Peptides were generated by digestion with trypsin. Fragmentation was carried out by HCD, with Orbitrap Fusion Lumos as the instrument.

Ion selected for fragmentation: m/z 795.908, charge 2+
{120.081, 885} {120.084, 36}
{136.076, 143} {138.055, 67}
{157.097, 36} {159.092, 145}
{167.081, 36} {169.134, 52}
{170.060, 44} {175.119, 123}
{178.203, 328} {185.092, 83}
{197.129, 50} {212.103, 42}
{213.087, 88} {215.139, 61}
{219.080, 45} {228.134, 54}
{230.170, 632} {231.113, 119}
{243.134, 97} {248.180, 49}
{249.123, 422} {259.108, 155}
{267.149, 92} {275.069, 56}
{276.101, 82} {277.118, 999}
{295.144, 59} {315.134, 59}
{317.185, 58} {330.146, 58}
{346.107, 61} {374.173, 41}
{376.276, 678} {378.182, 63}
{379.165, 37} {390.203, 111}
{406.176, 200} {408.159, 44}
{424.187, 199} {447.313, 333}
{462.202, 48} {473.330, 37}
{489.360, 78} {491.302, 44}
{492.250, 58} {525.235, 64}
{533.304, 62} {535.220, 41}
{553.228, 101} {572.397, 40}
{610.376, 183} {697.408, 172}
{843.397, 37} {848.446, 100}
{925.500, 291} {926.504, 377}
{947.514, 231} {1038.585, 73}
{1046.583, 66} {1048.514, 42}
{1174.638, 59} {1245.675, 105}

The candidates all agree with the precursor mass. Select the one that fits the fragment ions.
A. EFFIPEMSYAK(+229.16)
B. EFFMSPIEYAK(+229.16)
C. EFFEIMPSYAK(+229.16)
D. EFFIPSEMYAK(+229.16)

Choice C (EFFEIMPSYAK(+229.16)).

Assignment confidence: 99%
Peak labels:
120.08  imm(F)
136.08  imm(Y)
157.10  internal-PS-28
167.08  internal-PS-18
185.09  internal-PS
215.14  internal-EI-28
230.17  intact tag
243.13  internal-EI
249.12  a2
259.11  b2-18
267.15  internal-FF-28
277.12  b2
295.14  internal-FF
374.17  internal-EIM
376.28  y1
390.20  internal-FEI
406.18  b3-18
424.19  b3
447.31  y2
525.24  a4
535.22  b4-18
553.23  b4
610.38  y3
697.41  y4
925.50  y6
1038.59  y7